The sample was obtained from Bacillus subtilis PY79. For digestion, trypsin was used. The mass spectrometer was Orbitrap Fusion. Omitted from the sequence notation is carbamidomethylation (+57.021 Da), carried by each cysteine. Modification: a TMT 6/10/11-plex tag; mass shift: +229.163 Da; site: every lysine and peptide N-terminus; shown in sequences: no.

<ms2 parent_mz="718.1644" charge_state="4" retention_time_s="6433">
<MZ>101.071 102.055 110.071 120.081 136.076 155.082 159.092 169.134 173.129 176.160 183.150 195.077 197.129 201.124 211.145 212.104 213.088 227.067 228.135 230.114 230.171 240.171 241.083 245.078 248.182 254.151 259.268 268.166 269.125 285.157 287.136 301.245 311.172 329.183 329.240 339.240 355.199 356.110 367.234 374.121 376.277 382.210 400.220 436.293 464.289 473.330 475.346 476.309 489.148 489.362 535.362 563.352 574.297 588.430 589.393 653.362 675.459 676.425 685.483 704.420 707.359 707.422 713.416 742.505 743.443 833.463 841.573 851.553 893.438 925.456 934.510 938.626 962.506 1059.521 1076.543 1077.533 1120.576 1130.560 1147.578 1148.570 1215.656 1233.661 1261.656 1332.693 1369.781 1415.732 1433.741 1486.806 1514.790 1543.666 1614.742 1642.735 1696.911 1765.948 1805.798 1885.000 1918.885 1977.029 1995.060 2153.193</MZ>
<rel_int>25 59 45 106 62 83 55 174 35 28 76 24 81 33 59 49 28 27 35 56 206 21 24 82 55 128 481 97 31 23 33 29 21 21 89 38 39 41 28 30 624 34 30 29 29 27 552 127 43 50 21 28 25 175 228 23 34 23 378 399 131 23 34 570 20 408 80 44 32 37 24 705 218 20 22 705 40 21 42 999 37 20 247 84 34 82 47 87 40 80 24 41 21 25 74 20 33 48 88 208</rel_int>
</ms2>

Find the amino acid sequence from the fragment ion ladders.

The precursor has m/z 718.1644 and charge 4+, which gives a neutral mass of 2868.628 Da.

Starting from water plus a proton (19.018), the y series reads from the C-terminus:
y1 376.277: +357.259 = K(+229.16)
y2 475.346: +99.069 = V
y3 588.430: +113.084 = L/I
y4 685.483: +97.053 = P
y5 742.505: +57.022 = G
y6 841.573: +99.068 = V
y7 938.626: +97.053 = P
Last y ion to whole peptide (MH+): 1931.01 = a gap that this step does not resolve

With a proton (1.007) as the starting point, the b ladder from the N-terminus reads:
b1 329.240: +328.233 = V with the terminal +229.16
b2 476.309: +147.069 = F
b3 589.393: +113.084 = L/I
b4 704.420: +115.027 = D
b5 833.463: +129.043 = E
b6 962.506: +129.043 = E
b7 1077.533: +115.027 = possibly D
b8 1148.570: +71.037 = A
b9 1261.656: +113.086 = L/I
b10 1332.693: +71.037 = A
b11 1433.741: +101.048 = T

Given the precursor mass, the b ion at 1433.741 and the y ion at 938.626 break bonds that are 498.28 apart: a gap that this step does not resolve

So far the sequence reads VFLDEE<gap 115.027>ALAT<gap 498.28>PVGPLVK, with masses in place of the unread parts. L is written for L/I.

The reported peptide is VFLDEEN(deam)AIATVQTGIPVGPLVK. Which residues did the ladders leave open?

N(deam) weighs 115.027, for the gap of 115.027.
VQTGI weighs 498.280, for the gap of 498.28.
Whole peptide: calculated 2868.625 Da, measured 2868.628.

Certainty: firm, 99%
Fragment assignments: y1 at 376.277; y2 at 475.346; y3 at 588.430; y4 at 685.483; y5 at 742.505; y6 at 841.573; y7 at 938.626; b1 at 329.240; b2 at 476.309; b3 at 589.393; b4 at 704.420; b5 at 833.463; b6 at 962.506; b7 at 1077.533; b8 at 1148.570; b9 at 1261.656; b10 at 1332.693; b11 at 1433.741; b7-H2O at 1059.521; b8-H2O at 1130.560; b11-H2O at 1415.732; b12-H2O at 1514.790; a1 at 301.245; a4 at 676.425; a6 at 934.510; a8 at 1120.576; a9 at 1233.661; GP internal at 155.082; PV-CO internal at 169.134; TV-CO internal at 173.129; IP-CO internal at 183.150; PV internal at 197.129; TV internal at 201.124; IP internal at 211.145; QT-H2O internal at 212.104; DE-H2O internal at 227.067; VQ internal at 228.135; QT internal at 230.114; DE internal at 245.078; PVG internal at 254.151; GIP internal at 268.166; QTG-H2O internal at 269.125; QTG internal at 287.136; TVQ-H2O internal at 311.172; TVQ internal at 329.183; DEE-H2O internal at 356.110; GIPV internal at 367.234; DEE internal at 374.121; ATVQ internal at 400.220; PVGPL internal at 464.289; DEEN(deam) internal at 489.148; immonium Q at 101.071; immonium E at 102.055; immonium F at 120.081; intact tag at 230.171